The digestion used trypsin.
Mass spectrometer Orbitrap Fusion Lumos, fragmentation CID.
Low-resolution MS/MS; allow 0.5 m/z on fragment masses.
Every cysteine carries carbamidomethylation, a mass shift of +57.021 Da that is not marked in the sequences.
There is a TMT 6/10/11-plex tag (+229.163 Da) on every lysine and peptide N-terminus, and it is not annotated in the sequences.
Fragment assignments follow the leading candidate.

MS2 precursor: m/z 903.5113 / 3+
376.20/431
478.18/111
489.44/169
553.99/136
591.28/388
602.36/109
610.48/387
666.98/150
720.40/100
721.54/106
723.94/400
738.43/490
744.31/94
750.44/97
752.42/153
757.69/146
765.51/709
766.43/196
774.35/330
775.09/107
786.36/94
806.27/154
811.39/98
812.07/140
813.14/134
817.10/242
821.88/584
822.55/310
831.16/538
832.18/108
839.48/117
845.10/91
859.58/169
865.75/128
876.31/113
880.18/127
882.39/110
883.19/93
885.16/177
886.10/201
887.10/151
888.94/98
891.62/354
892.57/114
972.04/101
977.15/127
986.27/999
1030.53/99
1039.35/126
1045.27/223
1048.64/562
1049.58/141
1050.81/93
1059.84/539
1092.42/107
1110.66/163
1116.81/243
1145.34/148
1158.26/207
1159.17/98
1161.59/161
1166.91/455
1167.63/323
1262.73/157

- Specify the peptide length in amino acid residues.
  It contains 20 residues.

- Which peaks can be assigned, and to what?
  376.20 [y1], 553.99 [b9++], 591.28 [y3], 610.48 [b10++], 666.98 [b11++], 720.40 [y4-H2O], 723.94 [b12++], 738.43 [y4], 752.42 [b5], 765.51 [b13-H2O++], 774.35 [b13++], 831.16 [b14++], 839.48 [b6], 977.15 [b16-H2O++], 986.27 [b16++], 1030.53 [y6-H2O], 1048.64 [y6], 1049.58 [y6 iso1], 1059.84 [b17++], 1116.81 [b18++], 1158.26 [b19-H2O++], 1161.59 [y7], 1166.91 [b19++], 1262.73 [y8]

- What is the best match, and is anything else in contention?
    QLGSHSPVALLNTLFYFNTK (very strong)

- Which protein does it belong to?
  Zinc finger MYM-type protein 2 (ZMYM2, Q9UBW7), residues 1206 to 1225.

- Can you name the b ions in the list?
  b5, b6, b9, b10, b11, b12, b13, b14, b16, b17, b18 and b19.